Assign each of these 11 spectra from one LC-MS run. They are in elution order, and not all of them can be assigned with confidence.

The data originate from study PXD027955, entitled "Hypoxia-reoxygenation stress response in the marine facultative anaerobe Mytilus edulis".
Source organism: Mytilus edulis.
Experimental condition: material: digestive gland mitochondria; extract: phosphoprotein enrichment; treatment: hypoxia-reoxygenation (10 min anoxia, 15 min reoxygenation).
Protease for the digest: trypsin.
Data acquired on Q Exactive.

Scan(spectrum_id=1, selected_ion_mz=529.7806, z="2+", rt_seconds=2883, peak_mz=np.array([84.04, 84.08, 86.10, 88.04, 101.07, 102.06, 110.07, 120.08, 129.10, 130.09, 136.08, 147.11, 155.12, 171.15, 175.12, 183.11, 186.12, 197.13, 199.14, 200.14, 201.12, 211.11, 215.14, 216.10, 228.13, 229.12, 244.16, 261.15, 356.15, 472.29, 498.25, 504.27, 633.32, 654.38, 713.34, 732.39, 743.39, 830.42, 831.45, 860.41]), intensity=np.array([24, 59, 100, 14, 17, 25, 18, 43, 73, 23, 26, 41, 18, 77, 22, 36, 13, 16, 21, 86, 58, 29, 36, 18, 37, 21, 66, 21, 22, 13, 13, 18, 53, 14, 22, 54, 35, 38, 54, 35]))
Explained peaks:
mz,ion
84.04,imm E-H2O
84.08,imm K-NH3
86.10,imm L/I
101.07,imm Q
102.06,imm E
129.10,y1-H2O
130.09,y1-NH3
147.11,y1
200.14,a2
211.11,b2-NH3
228.13,b2
356.15,PEE internal
743.39,y6
830.42,y7
Putative peptide: NLSPEELQK via the M+1 peak [65%]

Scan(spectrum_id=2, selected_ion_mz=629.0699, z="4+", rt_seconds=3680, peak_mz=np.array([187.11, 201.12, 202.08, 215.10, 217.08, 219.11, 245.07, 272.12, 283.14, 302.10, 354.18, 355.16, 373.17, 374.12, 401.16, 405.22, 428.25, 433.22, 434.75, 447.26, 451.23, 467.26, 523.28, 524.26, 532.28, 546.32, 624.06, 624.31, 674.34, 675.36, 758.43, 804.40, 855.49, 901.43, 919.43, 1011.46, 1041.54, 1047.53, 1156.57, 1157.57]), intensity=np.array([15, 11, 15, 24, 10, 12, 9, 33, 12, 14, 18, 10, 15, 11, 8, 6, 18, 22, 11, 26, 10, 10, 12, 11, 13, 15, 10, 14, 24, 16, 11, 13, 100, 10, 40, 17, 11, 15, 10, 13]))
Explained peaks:
mz,ion
355.16,KDE-H2O internal
373.17,KDE internal
374.12,DEE internal
433.22,b4-H2O
447.26,y4
451.23,b4
524.26,y9++
532.28,b5-H2O
546.32,y5
624.06,prec-H2O++++
624.31,prec-NH3++++
674.34,y12++
675.36,y6
804.40,y7
901.43,y8-H2O
919.43,y8
1047.53,y9
Putative peptide: EALHVKDEELSNVKDEEVSNVK via the M+2 peak [90%]

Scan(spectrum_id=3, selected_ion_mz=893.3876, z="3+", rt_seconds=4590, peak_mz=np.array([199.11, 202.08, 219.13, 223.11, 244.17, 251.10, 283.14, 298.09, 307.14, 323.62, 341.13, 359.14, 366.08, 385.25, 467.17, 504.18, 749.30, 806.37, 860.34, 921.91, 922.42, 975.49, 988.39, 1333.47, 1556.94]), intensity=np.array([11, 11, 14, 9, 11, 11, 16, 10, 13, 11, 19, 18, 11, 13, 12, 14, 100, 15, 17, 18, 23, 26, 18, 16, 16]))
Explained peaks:
mz,ion
199.11,PT internal
223.11,YS-CO internal
251.10,YS internal
283.14,QPG internal
298.09,C[+57.0215]H internal
307.14,y2
341.13,b3-H2O
359.14,b3
467.17,y3
504.18,b4-H2O
749.30,y6
860.34,y7-NH3
988.39,y8-NH3
Putative peptide: C[+57.0215]PTYSN[+0.9840]LPSIC[+57.0215]HLEQQPGQC[+57.0215]C[+57.0215]K [25%] or C[+57.0215]PTYSNLPSIC[+57.0215]HLEQ[+0.9840]QPGQC[+57.0215]C[+57.0215]K [20%] or C[+57.0215]PTYSNLPSIC[+57.0215]HLEQQ[+0.9840]PGQC[+57.0215]C[+57.0215]K [10%]

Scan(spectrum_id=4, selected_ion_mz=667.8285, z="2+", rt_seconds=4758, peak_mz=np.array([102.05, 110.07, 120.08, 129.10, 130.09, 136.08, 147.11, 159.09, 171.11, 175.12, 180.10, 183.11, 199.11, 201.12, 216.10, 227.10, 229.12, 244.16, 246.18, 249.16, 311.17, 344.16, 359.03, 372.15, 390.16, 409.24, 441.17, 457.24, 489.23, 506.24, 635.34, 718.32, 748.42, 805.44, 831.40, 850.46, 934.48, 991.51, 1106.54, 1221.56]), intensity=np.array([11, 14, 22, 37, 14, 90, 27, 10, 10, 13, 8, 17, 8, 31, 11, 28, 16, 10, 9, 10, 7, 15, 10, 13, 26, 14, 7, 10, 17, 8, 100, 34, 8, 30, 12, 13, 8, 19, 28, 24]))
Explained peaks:
mz,ion
102.05,imm E
129.10,y1-H2O
130.09,y1-NH3
136.08,imm Y
147.11,y1
171.11,GL internal
199.11,PE-CO internal
201.12,a2
227.10,PE internal
229.12,b2
246.18,y2
372.15,PEY-H2O internal
390.16,PEY internal
409.24,y3
489.23,PEYV internal
635.34,y5
748.42,y6
805.44,y7
934.48,y8
991.51,y9
1106.54,y10
1221.56,y11
Putative peptide: IDN[+0.9840]GEGLPEYVK [99%]

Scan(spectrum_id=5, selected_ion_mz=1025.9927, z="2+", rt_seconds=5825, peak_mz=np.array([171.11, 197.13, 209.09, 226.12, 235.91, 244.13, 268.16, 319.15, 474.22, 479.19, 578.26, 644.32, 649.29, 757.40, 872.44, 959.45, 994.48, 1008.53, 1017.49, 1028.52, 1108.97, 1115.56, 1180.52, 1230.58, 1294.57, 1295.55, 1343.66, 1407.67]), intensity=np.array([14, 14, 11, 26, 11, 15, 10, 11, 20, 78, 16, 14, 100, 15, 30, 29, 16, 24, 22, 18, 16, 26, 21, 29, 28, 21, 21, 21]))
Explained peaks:
mz,ion
171.11,GL internal
226.12,b2-H2O
244.13,b2
474.22,b4
479.19,y4
578.26,y5
644.32,b6
649.29,y6
757.40,b7
872.44,b8
959.45,y9-CH4SO
1017.49,prec-NH3++
1028.52,b10
1115.56,y11-CH4SO
1230.58,y12-CH4SO
1294.57,y12
1343.66,y13-CH4SO
1407.67,y13
Putative peptide: DKTEGLLDGVM[+15.9949]QVAVC[+71.0371]GTQ [65%]

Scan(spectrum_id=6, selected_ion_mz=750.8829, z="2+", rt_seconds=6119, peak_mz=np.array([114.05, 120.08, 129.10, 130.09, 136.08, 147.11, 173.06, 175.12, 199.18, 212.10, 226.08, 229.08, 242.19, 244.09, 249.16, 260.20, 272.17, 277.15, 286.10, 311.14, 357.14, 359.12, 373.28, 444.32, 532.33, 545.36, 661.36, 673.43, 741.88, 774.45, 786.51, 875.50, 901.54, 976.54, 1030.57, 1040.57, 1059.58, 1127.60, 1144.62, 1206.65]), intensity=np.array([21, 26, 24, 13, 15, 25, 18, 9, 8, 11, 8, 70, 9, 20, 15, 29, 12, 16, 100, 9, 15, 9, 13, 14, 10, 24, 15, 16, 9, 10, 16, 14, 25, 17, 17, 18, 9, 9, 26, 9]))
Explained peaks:
mz,ion
120.08,imm F
175.12,y1
212.10,b2-H2O
272.17,y2
532.33,y4
661.36,y5
774.45,y6
875.50,y7
976.54,y8
1059.58,y9-CH4SO
1206.65,y10-CH4SO
Putative peptide: QTFM[+15.9949]TTIEFLPR via the M+1 peak [99%]

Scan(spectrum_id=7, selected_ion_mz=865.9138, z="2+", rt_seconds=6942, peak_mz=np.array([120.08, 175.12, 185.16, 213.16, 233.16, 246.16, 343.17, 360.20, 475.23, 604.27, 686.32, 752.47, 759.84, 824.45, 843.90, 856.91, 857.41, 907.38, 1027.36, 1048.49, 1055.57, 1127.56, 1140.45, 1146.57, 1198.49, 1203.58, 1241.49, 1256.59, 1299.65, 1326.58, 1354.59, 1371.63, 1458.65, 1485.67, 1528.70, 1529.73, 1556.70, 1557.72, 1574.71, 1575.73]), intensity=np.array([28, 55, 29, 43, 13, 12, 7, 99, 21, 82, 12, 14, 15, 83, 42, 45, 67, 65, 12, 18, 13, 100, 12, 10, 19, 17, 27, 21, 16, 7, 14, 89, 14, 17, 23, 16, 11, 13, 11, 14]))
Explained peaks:
mz,ion
120.08,imm F
175.12,y1
185.16,a2
213.16,b2
246.16,y2
343.17,y3-NH3
360.20,y3
475.23,y4
604.27,y5
759.84,y13++
824.45,b7
856.91,prec-H2O++
857.41,prec-H2O++ iso1
907.38,y8
1027.36,y9-NH3
1127.56,b10
1140.45,y10-NH3
1241.49,y11-NH3
1256.59,b11
1371.63,b12
1485.67,b13
1556.70,b14
Putative peptide: VLFITLDTSDEDNAR and a sodium ion in place of a proton (+21.982 Da), position not fixed by the fragments [90%]

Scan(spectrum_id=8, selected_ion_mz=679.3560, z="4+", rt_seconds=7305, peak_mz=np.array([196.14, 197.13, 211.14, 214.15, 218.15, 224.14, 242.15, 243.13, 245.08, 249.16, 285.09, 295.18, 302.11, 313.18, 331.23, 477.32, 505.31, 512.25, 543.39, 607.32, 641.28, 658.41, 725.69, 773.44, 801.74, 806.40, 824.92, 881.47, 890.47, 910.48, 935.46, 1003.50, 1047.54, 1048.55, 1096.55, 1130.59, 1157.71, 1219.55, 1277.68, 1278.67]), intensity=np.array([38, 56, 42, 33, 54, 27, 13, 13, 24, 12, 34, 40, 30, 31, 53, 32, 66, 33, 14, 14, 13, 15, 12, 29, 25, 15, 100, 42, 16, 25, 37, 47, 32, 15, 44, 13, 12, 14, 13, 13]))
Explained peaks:
mz,ion
211.14,PI internal
214.15,a2
218.15,y2
224.14,b2-H2O
242.15,b2
243.13,EL internal
245.08,DE internal
295.18,b3-H2O
302.11,WD internal
313.18,b3
331.23,y3
505.31,b5-H2O
512.25,PIWD internal
543.39,y5
658.41,y6
773.44,y7
824.92,y14++
881.47,y15++
935.46,b8-H2O
1003.50,y17++
1048.55,b9-H2O
1096.55,y18++
1130.59,y10
1277.68,y11
Putative peptide: QLAPIWDELGEK[+57.0215]FNDKDDIVIAK [65%]

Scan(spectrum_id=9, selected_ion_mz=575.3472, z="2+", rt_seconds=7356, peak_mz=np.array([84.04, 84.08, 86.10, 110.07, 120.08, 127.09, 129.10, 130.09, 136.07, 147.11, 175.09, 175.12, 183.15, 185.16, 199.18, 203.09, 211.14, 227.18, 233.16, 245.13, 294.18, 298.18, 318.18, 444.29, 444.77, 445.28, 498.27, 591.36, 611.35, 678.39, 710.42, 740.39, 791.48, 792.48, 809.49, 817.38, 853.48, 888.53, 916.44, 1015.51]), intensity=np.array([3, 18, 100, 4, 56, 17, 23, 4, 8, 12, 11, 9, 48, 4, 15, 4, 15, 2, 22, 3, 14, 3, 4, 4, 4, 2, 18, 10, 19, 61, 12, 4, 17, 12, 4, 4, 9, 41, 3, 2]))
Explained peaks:
mz,ion
86.10,imm L/I
120.08,imm F
175.12,y1
183.15,PI-CO internal
211.14,PI internal
233.16,a2
245.13,FP internal
298.18,PIS internal
444.29,y4
444.77,y8++
591.36,y5
678.39,y6
791.48,y7
888.53,y8
Putative peptide: IFPISFGVLR via the M+1 peak [99%]

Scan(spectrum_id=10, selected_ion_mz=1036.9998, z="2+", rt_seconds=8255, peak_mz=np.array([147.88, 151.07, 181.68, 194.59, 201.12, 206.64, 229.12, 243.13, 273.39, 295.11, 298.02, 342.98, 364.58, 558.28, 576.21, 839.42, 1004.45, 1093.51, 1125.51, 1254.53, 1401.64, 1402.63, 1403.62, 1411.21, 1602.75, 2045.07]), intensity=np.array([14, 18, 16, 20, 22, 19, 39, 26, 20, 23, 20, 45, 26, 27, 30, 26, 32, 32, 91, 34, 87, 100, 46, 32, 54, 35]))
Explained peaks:
mz,ion
201.12,a2
229.12,b2
558.28,b5
1125.51,y10
Putative peptide: VEIESLFEGNDFSETLSR via the M+1 peak [90%]

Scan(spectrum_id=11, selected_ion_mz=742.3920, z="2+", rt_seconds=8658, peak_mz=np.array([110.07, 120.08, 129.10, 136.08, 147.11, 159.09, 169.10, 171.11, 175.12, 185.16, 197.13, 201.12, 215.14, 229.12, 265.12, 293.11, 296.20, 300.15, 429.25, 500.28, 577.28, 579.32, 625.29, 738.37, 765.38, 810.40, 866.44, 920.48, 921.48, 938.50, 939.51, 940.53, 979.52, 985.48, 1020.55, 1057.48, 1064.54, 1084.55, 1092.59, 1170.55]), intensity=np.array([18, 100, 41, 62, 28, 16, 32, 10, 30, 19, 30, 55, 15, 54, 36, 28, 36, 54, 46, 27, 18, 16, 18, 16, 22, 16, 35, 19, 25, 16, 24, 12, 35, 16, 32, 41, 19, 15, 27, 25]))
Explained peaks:
mz,ion
136.08,imm Y
175.12,y1
265.12,a2
293.11,b2
625.29,y5
738.37,y6
866.44,y7
979.52,y8
1092.59,y9
Putative peptide: EYVLLQLEASYR [90%]